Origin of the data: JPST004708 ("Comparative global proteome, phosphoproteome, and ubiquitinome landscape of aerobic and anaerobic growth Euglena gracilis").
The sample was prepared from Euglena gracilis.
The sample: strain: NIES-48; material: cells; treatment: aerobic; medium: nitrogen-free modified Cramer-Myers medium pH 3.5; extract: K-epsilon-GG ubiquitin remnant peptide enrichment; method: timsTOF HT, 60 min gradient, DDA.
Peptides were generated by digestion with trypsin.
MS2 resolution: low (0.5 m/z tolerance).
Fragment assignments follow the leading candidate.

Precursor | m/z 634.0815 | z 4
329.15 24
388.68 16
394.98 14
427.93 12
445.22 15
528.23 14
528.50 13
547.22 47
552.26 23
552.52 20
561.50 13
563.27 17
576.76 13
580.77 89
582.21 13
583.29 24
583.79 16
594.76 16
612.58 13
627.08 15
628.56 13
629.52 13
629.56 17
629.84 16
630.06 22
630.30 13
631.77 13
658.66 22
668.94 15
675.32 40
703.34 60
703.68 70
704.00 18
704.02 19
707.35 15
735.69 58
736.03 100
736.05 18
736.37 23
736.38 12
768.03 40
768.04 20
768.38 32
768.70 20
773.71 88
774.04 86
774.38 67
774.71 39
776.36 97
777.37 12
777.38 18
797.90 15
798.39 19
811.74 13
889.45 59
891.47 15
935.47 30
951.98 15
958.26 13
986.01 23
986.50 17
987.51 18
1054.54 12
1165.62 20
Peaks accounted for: 547.22 is y5, 675.32 is y6, 776.36 is y7, 388.68 is y7²⁺, 889.45 is y8, 445.22 is y8²⁺, 1165.62 is y10, 583.29 is y10²⁺, 798.39 is y14²⁺, 935.47 is y16²⁺, 986.01 is y17²⁺, 703.68 is y18³⁺, 736.03 is y19³⁺, 773.71 is y20³⁺, 811.74 is y21³⁺, 329.15 is b3, 563.27 is b5, 768.38 is b20³⁺, 1054.54 is b9 or y18²⁺, 629.84 is parent-H2O⁴⁺, 777.37 is y7 isotope
Best hit: TINPHTKFDSQVYILTKEEGGR (99%)
Molecular formula: C112H177N31O36
Calculated monoisotopic mass: 2532.2973 Da
Intensity explained: 43%
Bond coverage: 13 of 21
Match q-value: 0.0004
Source protein: Elongation factor Tu, chloroplastic (tufA, P02991)
Protein positions: 308-329